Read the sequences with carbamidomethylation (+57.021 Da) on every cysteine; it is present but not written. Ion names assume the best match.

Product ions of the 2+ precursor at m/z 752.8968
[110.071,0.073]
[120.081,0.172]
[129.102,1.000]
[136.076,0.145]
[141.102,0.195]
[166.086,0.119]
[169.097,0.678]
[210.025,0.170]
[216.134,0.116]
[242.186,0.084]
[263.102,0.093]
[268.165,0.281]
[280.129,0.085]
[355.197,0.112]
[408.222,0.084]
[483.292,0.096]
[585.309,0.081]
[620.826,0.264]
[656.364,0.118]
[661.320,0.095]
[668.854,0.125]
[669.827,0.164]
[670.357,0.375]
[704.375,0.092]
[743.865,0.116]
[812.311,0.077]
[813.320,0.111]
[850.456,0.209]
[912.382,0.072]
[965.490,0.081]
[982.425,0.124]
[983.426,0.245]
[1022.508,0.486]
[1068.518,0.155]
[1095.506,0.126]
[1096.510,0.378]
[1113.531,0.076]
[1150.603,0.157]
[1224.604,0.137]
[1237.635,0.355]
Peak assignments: 166.09 is y1 +F, 850.46 is y8, 965.49 is y9 +D, 1022.51 is y10 +G, 1150.60 is y11 +K, 1237.64 is y12 +S, 668.85 is y13++ +V, 704.38 is y14++ +A, 169.10 is b2 +PA, 268.17 is b3 +V, 355.20 is b4 +S, 483.29 is b5 +K, 585.31 is b12++, 620.83 is b13++ +A, 670.36 is b14++ +V, 141.10 is a2, 216.13 is internal SK, 120.08 is immonium F
Sequences that fit:
1) PAVSKGDGMRGLAVF [99%]
Backbone bonds with an ion: 10 of 14
Precursor neutral mass: 1503.779 Da
Order taken from the database: G8-L12

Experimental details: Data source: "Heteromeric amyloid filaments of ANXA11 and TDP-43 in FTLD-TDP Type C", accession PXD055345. Derived from Homo sapiens. Conditions of this sample: material: prefrontal cortex, sarkosyl-insoluble filament extract; clinical group: FTLD-TDP type C; extract: sarkosyl-insoluble, chymotrypsin digest; fraction: 4. Proteins were proteolysed with chymotrypsin. Instrument: Q Exactive Plus, HCD.